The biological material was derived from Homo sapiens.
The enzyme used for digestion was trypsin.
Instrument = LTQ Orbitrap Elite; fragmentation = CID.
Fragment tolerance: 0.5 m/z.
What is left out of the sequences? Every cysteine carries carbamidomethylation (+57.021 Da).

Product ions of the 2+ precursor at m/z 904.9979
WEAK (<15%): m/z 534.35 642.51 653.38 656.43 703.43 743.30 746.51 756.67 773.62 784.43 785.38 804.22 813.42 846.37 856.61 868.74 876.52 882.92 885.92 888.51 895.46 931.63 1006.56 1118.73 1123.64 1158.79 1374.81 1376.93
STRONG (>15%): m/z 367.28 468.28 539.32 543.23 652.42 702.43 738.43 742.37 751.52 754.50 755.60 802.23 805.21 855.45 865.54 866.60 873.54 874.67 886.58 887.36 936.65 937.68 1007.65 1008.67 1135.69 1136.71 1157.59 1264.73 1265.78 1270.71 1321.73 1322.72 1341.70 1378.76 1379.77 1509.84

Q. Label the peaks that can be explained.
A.
* 367.28 = y3
* 468.28 = y4
* 539.32 = y5
* 652.42 = y6
* 653.38 = y6 M+1
* 751.52 = y7
* 755.60 = y15^2+
* 784.43 = b8-18
* 802.23 = b8
* 805.21 = y16^2+
* 855.45 = b9-18
* 865.54 = y8
* 866.60 = y8 M+1
* 873.54 = b9
* 936.65 = y9
* 937.68 = y9 M+1
* 1007.65 = y10
* 1008.67 = y10 M+1
* 1135.69 = y11
* 1136.71 = y11 M+1
* 1157.59 = b12
* 1264.73 = y12
* 1265.78 = y12 M+1
* 1270.71 = b13
* 1321.73 = y13
* 1322.72 = y13 M+1
* 1341.70 = b14
* 1378.76 = y14
* 1379.77 = y14 M+1
* 1509.84 = y15

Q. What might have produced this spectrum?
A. ISVMGGEQAANVLATITK[Label:13C(6)] - 99%

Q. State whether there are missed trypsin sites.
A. There are none.